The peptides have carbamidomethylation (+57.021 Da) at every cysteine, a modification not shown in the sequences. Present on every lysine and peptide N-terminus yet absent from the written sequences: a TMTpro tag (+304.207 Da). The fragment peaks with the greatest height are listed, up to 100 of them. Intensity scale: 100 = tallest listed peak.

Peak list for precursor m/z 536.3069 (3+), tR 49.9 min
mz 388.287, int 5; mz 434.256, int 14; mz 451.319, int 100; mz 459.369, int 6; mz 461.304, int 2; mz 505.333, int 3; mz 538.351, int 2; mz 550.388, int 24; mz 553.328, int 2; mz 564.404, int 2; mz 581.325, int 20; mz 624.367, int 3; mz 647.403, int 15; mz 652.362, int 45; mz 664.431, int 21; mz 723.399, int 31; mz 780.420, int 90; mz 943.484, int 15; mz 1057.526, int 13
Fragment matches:
451.32 → y(1) +K
550.39 → y(2) +V
664.43 → y(3) +N
434.26 → b(1) +E
581.33 → b(2) +F
652.36 → b(3) +A
723.40 → b(4) +A
780.42 → b(5) +G
943.48 → b(6) +Y
1057.53 → b(7) +N
647.40 → y(3)-NH3
553.33 → a(2)
624.37 → a(3)
Best match: EFAAGYNVK
Match confidence: almost certain
Other candidates: nothing close
Mods: only the fixed ones
Chemical formula: C62[13C]14H117N13[15N]4O20
Mass error: -1.4 ppm
Explained intensity: 95%
Backbone bonds with an ion: 8 of 8
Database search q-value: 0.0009
Protein match: Phospholipid hydroperoxide glutathione peroxidase GPX4 (GPX4, P36969)
Position in protein: 118-126
Measured neutral mass: 1605.899 Da

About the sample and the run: The sample is from Homo sapiens. Peptides were generated by digestion with trypsin. Mass spectrometer: Q Exactive.